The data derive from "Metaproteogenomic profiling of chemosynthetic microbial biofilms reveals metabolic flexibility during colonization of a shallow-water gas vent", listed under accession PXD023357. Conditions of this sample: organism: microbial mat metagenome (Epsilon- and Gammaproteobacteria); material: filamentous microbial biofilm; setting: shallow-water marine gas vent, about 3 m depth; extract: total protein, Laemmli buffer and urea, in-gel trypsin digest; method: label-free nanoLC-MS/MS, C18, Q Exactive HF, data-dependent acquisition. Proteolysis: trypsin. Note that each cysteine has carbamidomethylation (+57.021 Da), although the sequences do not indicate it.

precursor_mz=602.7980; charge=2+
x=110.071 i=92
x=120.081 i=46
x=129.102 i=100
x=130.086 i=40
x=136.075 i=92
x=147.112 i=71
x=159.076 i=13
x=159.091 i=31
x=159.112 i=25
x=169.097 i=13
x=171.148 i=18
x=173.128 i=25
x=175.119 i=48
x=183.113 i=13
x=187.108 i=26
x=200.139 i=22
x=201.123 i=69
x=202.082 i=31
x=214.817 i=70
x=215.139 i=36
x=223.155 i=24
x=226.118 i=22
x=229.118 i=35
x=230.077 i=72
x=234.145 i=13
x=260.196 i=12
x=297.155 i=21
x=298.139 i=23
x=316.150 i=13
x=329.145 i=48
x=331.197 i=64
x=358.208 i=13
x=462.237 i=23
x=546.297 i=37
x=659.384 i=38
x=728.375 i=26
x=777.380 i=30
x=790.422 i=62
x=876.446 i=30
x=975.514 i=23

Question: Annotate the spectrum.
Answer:
y1 +K: 147.112
y2 +S: 234.145
y3 +P: 331.197
y4 +M: 462.237
y7 +DTV: 777.380
y8 +V: 876.446
y9 +V: 975.514
b2 +ND: 230.077
b3 +V: 329.145
y1-H2O: 129.102
y1-NH3: 130.086
a2: 202.082
int(VDT-H2O): 298.139
int(VDT): 316.150

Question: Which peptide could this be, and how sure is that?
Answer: NDVVDTVMPSK
Certainty: 99%

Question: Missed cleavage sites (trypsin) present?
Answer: None were missed.